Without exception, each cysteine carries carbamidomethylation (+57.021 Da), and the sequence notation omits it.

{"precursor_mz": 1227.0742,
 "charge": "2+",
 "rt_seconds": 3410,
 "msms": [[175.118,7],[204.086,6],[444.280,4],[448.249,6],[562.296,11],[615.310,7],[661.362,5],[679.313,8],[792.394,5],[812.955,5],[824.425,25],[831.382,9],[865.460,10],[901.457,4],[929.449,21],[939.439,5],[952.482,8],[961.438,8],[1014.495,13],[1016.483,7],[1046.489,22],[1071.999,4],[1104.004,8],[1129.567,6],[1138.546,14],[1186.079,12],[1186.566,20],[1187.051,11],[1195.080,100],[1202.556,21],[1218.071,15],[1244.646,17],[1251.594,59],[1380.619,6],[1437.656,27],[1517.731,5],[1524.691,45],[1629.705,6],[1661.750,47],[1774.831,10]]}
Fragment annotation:
1195.080: p-CH4SO^2
1251.594: y11
1661.750: y15
1524.691: y14
1437.656: y13
824.425: y7
1046.489: y19^2
929.449: b8
1202.556: b11
1218.071: p-H2O^2
1138.546: b11-CH4SO
1014.495: y19-CH4SO^2
562.296: y5
1774.831: y16
865.460: b8-CH4SO
831.382: y15^2
952.482: b9-CH4SO
961.438: y17^2
1104.004: y20^2
679.313: b6
1016.483: b9
615.310: b6-CH4SO
175.118: y1
1629.705: b15
448.249: y4
792.394: b7
661.362: y6
901.457: a8
1071.999: y20-CH4SO^2
Candidate sequences:
1) FVDGLM[+15.9949]IHSGEPTNDYVNTATR | 0.99
Chemical formula: C105H161N29O37S | Mass error: +0.4 ppm | Share of listed intensity explained: 85% | Bond coverage: 13 of 21 | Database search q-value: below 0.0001 | Taxon: Nasonia vitripennis | Order not shown by the fragments: F1-V2, G4-L5, G10-E11, P12-D15, T19-T21

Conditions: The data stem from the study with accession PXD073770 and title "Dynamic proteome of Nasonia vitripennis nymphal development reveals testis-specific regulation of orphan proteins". Biological source: Nasonia vitripennis. Peptides were generated by digestion with trypsin. Spectrometer: Q Exactive HF.